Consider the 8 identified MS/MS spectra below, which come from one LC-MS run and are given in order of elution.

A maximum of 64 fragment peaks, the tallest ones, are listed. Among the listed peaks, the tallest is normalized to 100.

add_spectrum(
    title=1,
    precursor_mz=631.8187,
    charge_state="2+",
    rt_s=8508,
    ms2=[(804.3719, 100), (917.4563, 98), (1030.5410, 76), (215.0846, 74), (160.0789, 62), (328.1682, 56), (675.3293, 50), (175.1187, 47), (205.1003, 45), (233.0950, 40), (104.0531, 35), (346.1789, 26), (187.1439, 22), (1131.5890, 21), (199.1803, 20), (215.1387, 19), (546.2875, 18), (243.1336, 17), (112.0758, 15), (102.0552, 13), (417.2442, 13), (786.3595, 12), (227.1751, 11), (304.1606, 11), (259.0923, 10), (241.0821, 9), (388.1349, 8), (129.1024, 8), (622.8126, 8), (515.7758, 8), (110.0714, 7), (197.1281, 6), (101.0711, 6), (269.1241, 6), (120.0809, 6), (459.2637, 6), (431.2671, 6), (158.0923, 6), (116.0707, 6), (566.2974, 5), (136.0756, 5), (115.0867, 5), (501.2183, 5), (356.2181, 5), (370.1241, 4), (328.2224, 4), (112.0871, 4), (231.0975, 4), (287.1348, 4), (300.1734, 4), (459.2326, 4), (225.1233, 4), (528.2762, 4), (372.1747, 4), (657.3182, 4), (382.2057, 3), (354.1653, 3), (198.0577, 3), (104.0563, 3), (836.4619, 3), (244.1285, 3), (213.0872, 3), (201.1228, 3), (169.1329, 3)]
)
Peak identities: y1 175.12, y2 304.16, y3 417.24, y4 546.29, y5 675.33, y6 804.37, y7 917.46, y7^2 459.23, y8 1030.54, y8^2 515.78, y9 1131.59, y9^2 566.30, b2 233.10, b3 346.18, b4 459.26, y1-NH3 158.09, y2-NH3 287.13, y4-H2O 528.28, y5-H2O 657.32, y6-H2O 786.36, b2-H2O 215.08, b3-H2O 328.17, a2 205.10, a4 431.27, p-H2O^2 622.81, internal TL-CO 187.14, internal TL-H2O 197.13, internal LL-CO 199.18, internal TL 215.14, internal LE-H2O 225.12, internal LL 227.18, internal EE-CO 231.10, internal EE-H2O 241.08, internal LE 243.13, internal EE 259.09, internal TLL 328.22, internal LEE-H2O 354.17, internal LLE 356.22, internal EEE-H2O 370.12, internal LEE 372.17, internal EEE 388.13, internal LEEE 501.22, Imm-E 102.06, Imm-M 104.05, Imm-R-NH3 112.09
Candidates, best first:
- MTLLEEELER, probability 0.99

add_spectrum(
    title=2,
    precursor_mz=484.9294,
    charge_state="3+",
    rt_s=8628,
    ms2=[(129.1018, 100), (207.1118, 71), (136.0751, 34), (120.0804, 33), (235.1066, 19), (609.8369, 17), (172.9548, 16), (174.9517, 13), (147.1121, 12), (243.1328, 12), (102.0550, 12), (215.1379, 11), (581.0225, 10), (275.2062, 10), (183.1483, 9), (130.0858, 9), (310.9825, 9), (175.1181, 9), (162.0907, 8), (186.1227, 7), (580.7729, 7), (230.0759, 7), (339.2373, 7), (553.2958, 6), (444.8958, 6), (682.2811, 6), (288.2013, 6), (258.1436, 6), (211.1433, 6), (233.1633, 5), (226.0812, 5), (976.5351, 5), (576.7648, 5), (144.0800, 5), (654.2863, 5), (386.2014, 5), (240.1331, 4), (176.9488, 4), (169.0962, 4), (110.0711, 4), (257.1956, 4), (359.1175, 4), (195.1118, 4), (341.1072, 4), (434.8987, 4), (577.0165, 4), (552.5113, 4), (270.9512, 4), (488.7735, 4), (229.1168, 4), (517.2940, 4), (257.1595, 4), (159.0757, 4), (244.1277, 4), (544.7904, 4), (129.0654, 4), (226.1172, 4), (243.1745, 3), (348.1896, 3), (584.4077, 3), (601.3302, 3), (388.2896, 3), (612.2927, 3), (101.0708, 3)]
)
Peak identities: y1 147.11, y2 275.21, y3 388.29, y4^2 243.17, y5 584.41, y8 976.54, y8^2 488.77, y9^2 553.30, y10^2 609.84, b2 235.11, b3 348.19, y1-H2O 129.10, y1-NH3 130.09, y2-H2O 257.20, a2 207.11, internal PLK 339.24, internal END-H2O 341.11, internal END 359.12, Imm-E 102.06, Imm-F 120.08, Imm-Y 136.08
Candidates, best first:
- SFIENDYVPLKK, probability 0.99

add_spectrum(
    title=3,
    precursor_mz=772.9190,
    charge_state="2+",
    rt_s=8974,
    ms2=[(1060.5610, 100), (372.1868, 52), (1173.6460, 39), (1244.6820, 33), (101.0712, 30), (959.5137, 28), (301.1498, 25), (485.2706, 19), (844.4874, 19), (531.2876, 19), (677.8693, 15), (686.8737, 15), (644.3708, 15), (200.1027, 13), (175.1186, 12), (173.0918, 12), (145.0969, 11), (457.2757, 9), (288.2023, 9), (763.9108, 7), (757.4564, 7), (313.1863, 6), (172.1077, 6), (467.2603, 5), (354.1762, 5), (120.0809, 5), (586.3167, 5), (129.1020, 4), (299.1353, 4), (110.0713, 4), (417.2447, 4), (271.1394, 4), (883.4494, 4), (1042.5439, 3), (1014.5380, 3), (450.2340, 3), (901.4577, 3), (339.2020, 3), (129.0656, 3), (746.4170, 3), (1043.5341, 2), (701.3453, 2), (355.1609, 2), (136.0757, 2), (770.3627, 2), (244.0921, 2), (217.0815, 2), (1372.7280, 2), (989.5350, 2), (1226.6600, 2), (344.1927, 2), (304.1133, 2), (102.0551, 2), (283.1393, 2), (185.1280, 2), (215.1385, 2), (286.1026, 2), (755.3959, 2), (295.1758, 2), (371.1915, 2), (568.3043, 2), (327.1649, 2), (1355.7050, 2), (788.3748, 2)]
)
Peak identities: y1 175.12, y2 288.20, y3 417.24, y4 531.29, y5 644.37, y6 757.46, y7 844.49, y8 959.51, y9 1060.56, y10 1173.65, y11 1244.68, y12 1372.73, y12^2 686.87, b2 173.09, b3 301.15, b4 372.19, b5 485.27, b6 586.32, b7 701.35, b8 788.37, b9 901.46, b10 1014.54, y9-H2O 1042.54, y9-NH3 1043.53, y11-H2O 1226.66, y12-NH3 1355.71, y12-H2O^2 677.87, b3-H2O 283.14, b4-H2O 354.18, b4-NH3 355.16, b5-H2O 467.26, b6-H2O 568.30, b8-H2O 770.36, b9-H2O 883.45, a2 145.10, a4 344.19, a5 457.28, p-H2O^2 763.91, internal AQ-CO 172.11, internal AI 185.13, internal AQ 200.10, internal IT 215.14, internal TD 217.08, internal NE 244.09, internal AQA 271.14, internal TDS-H2O 286.10, internal TDS 304.11, internal QAI 313.19, Imm-Q 101.07, Imm-E 102.06
Candidates, best first:
- TAQAITDSLINELR, probability 0.99

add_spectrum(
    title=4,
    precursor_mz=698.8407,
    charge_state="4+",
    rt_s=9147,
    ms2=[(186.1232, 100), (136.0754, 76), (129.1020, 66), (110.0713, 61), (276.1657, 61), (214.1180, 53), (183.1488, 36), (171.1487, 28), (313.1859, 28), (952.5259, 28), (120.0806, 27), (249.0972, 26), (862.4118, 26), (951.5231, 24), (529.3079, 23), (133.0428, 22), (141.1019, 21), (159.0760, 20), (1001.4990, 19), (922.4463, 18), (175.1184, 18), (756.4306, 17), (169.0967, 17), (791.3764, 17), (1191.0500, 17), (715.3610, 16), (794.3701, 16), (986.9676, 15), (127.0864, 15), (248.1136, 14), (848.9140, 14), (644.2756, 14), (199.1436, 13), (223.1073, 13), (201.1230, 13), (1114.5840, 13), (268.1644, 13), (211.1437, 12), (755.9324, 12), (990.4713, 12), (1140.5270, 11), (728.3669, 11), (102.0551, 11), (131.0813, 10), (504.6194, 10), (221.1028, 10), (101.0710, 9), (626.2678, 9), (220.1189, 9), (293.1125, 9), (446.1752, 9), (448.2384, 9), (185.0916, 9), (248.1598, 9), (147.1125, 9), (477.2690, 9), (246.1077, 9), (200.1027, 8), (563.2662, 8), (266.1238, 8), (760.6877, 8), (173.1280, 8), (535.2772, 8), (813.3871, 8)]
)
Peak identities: y1 175.12, y2 276.17, y6 728.37, y9 1001.50, y10 1114.58, y16^2 848.91, y17^2 922.45, y18^2 986.97, y21^2 1140.53, y21^3 760.69, y22^2 1191.05, y22^3 794.37, b2 214.12, b3 313.19, a2 186.12, internal TG-CO 131.08, internal TG 159.08, internal VV-CO 171.15, internal VT-CO 173.13, internal VV 199.14, internal VT 201.12, internal TGS 246.11, internal YE 293.11, Imm-E 102.06, Imm-H 110.07, Imm-F 120.08, Imm-Y 136.08
Candidates, best first:
- NVVVTGSYEFADTTGHISSVHVTDTR, probability 0.99

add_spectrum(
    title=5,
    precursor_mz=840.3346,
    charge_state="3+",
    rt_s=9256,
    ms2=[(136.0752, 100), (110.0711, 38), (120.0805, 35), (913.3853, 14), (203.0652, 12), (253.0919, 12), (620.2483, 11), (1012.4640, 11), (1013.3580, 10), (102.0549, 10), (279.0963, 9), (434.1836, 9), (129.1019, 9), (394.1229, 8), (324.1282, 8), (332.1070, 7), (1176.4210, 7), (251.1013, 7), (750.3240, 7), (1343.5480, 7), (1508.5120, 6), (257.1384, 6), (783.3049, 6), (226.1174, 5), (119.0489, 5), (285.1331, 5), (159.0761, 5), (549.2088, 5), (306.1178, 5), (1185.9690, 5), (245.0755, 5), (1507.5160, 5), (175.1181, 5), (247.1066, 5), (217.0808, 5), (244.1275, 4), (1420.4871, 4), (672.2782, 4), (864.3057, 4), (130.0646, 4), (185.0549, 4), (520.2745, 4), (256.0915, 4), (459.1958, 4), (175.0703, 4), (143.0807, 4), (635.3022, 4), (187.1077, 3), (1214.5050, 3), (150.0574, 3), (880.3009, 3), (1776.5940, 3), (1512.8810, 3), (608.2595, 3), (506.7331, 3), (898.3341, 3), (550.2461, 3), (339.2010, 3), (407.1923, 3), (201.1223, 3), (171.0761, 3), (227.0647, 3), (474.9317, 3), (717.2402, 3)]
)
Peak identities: y1 150.06, y3 434.18, y4 549.21, y5 620.25, y6 783.30, y7 898.33, y8 1013.36, y9 1176.42, y11 1420.49, y12 1507.52, b2 244.13, b4 520.27, b5 635.30, b6 750.32, b7 913.39, b8 1012.46, b8^2 506.73, b9^2 550.25, b10 1214.51, b11 1343.55, b11^2 672.28, b2-H2O 226.12, b3-H2O 339.20, internal SD-CO 175.07, internal SD-H2O 185.05, internal VS 187.11, internal SD 203.07, internal DE-CO 217.08, internal DE-H2O 227.06, internal DE 245.08, internal YD-CO 251.10, internal DH 253.09, internal HF-CO 257.14, internal YD 279.10, internal HF 285.13, internal ADH 324.13, internal SDE 332.11, internal YDD 394.12, Imm-E 102.05, Imm-H 110.07, Imm-F 120.08, Imm-Y 136.08, y12 M+1 1508.51
Candidates, best first:
- KDLYDDYVSDEYDDYADHFM, probability 0.99

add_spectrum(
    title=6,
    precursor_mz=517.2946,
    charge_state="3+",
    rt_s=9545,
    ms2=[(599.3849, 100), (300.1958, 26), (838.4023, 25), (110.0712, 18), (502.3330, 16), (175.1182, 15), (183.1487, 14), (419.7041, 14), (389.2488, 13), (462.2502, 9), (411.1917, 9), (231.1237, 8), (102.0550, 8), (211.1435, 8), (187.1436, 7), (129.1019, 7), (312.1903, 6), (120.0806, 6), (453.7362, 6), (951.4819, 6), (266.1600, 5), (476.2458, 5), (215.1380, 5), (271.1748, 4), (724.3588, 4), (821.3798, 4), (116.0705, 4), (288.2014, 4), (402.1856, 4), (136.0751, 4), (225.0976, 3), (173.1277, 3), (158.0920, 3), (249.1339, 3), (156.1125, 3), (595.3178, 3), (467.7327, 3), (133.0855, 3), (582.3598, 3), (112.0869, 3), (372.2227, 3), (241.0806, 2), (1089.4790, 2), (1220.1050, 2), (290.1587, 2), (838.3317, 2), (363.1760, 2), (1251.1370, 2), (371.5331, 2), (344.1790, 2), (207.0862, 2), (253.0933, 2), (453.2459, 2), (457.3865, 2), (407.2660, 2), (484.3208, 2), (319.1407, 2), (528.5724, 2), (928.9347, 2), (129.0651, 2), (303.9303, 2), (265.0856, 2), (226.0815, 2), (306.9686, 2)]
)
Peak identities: y1 175.12, y2 288.20, y3 389.25, y4 502.33, y5 599.38, y5^2 300.20, b2 266.16, b5 595.32, b6 724.36, b7 838.40, b7^2 419.70, b8 951.48, b8^2 476.25, y1-NH3 158.09, y2-NH3 271.17, y3-NH3 372.22, y4-H2O 484.32, y5-NH3 582.36, b2-NH3 249.13, b7-NH3 821.38, b7-NH3^2 411.19, b8-NH3^2 467.73, internal IP-CO 183.15, internal LT-CO 187.14, internal HS-H2O 207.09, internal IP 211.14, internal LT 215.14, internal HS 225.10, internal PLT 312.19, Imm-E 102.06, Imm-H 110.07, Imm-R-NH3 112.09
Candidates, best first:
- KHSLEENIPLTLR, probability 0.99

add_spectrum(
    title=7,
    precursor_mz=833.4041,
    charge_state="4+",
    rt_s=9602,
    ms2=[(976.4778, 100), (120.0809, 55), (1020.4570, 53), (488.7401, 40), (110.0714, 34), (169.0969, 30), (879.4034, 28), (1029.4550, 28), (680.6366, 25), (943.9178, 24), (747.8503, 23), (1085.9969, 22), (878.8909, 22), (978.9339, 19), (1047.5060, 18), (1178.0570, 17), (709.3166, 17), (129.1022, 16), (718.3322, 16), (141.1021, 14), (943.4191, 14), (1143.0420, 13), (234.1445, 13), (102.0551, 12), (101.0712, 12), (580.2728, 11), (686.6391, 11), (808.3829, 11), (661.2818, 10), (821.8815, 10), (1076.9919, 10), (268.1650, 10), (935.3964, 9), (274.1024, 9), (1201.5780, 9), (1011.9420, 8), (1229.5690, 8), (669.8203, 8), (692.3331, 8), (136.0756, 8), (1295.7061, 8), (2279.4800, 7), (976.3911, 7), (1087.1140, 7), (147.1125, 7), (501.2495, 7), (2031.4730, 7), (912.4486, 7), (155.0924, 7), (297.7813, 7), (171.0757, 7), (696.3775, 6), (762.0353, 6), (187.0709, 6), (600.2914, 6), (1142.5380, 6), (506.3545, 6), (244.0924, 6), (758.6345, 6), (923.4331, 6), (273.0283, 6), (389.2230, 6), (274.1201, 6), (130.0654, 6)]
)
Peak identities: y1 147.11, y2 234.14, y5 580.27, y6 709.32, y7 808.38, y9 976.48, y9^2 488.74, y10 1047.51, b6 696.38, b8 912.45, b11 1229.57, b13^2 747.85, b15^2 878.89, b16^2 943.42, b17^2 978.93, b18^2 1029.46, b18^3 686.64, b19^2 1086.00, b20^2 1142.54, b20^3 762.04, b21^2 1178.06, y1-H2O 129.10, b18-H2O^2 1020.46, b19-H2O^2 1076.99, a11 1201.58, internal AP-CO 141.10, internal AP 169.10, internal EN 244.09, internal PAV 268.17, Imm-Q 101.07, Imm-E 102.06, Imm-H 110.07, Imm-F 120.08, b16^2 M+1 943.92, b20^2 M+1 1143.04
Candidates, best first:
- RVPNTQSESETHQFDEATLLAPAVENMTSK, probability 0.99

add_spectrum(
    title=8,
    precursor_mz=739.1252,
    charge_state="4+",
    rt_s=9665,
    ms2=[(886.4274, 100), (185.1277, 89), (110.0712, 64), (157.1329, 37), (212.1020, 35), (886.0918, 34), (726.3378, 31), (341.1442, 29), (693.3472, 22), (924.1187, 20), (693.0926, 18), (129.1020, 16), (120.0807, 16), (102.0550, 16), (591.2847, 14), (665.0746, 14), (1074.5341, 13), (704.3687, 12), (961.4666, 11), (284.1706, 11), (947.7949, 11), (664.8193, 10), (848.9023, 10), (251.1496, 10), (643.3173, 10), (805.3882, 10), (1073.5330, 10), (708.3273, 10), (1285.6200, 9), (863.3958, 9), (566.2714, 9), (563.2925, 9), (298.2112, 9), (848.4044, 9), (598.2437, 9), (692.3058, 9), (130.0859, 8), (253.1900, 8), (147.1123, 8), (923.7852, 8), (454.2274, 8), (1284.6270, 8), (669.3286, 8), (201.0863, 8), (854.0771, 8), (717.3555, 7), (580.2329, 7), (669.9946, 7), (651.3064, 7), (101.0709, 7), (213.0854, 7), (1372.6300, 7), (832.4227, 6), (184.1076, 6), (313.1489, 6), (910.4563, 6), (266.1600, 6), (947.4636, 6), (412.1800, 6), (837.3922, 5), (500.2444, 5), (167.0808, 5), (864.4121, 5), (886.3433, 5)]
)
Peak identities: y1 147.11, y2 284.17, y4 500.24, y6 726.34, y7 863.40, y9 1073.53, y11 1284.63, y15^2 848.40, y23^3 886.09, y23^4 664.82, y24^3 923.79, y24^4 693.09, y25^3 947.46, b2 185.13, b3 298.21, y1-H2O 129.10, y1-NH3 130.09, y2-H2O 266.16, y6-H2O 708.33, y12-H2O^2 669.33, a2 157.13, internal PDQ 341.14, internal PNEA 412.18, internal LPDQ 454.23, internal PESEH 580.23, internal PDQIH 591.28, internal PDQIHI 704.37, Imm-Q 101.07, Imm-E 102.06, Imm-H 110.07, y23^4 M+1 665.07, y24^4 M+1 693.35, y15^2 M+1 848.90, y23^3 M+1 886.43, y24^3 M+1 924.12, y25^3 M+1 947.79, y9 M+1 1074.53, y11 M+1 1285.62
Candidates, best first:
- IALPDQIHIQEPNEAPNPLHPESEHK, probability 0.90

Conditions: Taxonomy: Brugia malayi. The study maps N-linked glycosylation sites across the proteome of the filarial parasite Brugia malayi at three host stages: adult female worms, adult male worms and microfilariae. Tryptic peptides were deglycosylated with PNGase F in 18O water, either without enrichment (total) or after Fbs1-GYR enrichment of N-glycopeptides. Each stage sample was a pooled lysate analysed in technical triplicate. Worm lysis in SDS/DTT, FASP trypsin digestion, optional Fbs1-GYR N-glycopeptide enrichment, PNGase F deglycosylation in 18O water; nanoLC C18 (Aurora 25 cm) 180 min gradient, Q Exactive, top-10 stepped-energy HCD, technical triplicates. Recorded for this sample: material: whole worms; time: adult male; treatment: PNGase F deglycosylation in 18O water; extract: total tryptic peptides (no enrichment). The peptides come from proteins digested with trypsin. The data come from Q Exactive.